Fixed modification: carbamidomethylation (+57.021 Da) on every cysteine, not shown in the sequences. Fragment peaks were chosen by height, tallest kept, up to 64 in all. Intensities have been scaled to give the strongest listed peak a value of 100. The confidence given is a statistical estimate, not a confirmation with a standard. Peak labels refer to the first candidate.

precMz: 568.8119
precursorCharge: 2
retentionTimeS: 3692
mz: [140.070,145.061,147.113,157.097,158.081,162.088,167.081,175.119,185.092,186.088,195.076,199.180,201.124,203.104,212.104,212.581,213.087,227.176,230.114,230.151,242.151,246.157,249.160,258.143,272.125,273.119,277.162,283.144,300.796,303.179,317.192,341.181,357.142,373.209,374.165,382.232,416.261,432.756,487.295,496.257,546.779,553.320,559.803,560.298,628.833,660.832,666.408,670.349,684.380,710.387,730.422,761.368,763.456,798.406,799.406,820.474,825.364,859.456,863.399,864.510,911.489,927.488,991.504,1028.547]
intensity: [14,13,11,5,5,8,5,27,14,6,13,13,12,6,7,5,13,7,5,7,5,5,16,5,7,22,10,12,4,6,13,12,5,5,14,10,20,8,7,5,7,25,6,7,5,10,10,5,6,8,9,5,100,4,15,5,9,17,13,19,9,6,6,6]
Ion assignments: [(145.061, "b(2)+"), (175.119, "y(1)+"), (186.088, "int GQ"), (212.104, "int QT-H2O"), (230.114, "int QT"), (242.151, "int VAA"), (246.157, "y(2)+"), (273.119, "b(3)+"), (277.162, "y(5)++"), (317.192, "y(3)+"), (357.142, "b(4)-NH3+"), (374.165, "b(4)+"), (382.232, "y(7)++"), (416.261, "y(4)+"), (432.756, "y(8)++"), (553.320, "y(5)+"), (559.803, "precursor-H2O++"), (560.298, "precursor-NH3++"), (666.408, "y(6)+"), (763.456, "y(7)+"), (864.510, "y(8)+")]
Match: SGQTPLHVAAR (secure, 99%)
Intensity explained: 48% | Bond coverage: 9 of 10 | Protein's organism: Rattus norvegicus | Measured neutral mass: 1135.609 Da | Order not shown by the fragments: S1-G2

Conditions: The sample was taken from Rattus norvegicus. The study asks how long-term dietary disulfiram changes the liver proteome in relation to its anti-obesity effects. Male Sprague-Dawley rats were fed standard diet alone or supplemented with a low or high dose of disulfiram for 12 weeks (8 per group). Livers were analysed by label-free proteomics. Sample details: strain: Sprague-Dawley; material: liver; treatment: none (standard diet alone); dose: 0 mg/kg body weight; medium: standard diet; time: 12 weeks. Enzyme used for proteolysis: trypsin. The measurements used Q Exactive as the mass spectrometer and HCD for fragmentation.